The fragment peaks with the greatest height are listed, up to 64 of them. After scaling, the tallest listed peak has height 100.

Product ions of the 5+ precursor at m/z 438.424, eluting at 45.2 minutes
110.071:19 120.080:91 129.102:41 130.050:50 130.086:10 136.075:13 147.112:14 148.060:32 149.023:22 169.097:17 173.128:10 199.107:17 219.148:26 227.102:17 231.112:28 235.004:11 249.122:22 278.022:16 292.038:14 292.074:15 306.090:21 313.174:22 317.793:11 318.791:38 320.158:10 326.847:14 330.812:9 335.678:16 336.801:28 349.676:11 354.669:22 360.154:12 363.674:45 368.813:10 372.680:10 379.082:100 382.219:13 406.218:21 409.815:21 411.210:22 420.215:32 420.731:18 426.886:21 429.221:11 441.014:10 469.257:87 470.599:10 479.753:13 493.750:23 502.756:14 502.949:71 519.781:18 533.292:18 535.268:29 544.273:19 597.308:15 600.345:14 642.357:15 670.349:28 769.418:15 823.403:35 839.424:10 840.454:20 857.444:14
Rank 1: EPHRHSIFTPETNPRAGLE [highly likely, 90%]
Theoretical neutral mass: 2187.0821 Da; Backbone bonds with an ion: 7 of 18
Peak assignments: 110.071: H immonium, 120.080: F immonium, 130.050: y1-H2O, 148.060: y1, 199.107: a2, 227.102: b2, 320.158: b5-H2O^2+, 363.674: b6-H2O^2+, 372.680: b6^2+, 382.219: int. PRAG, 420.215: b7-H2O^2+, 429.221: b7^2+, 493.750: y9^2+, 502.756: b8^2+, 544.273: b9-H2O^2+, 642.357: y6, 839.424: b7-H2O, 857.444: b7

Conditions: The analysed material came from Homo sapiens. Conditions of this sample: material: tumor tissue; clinical group: clear cell renal cell carcinoma; extract: HLA class II peptides (Tü39 and L243 immunoprecipitation). Enzyme field: none; sample not digested. The spectra come from LTQ Orbitrap, and fragmentation was by HCD.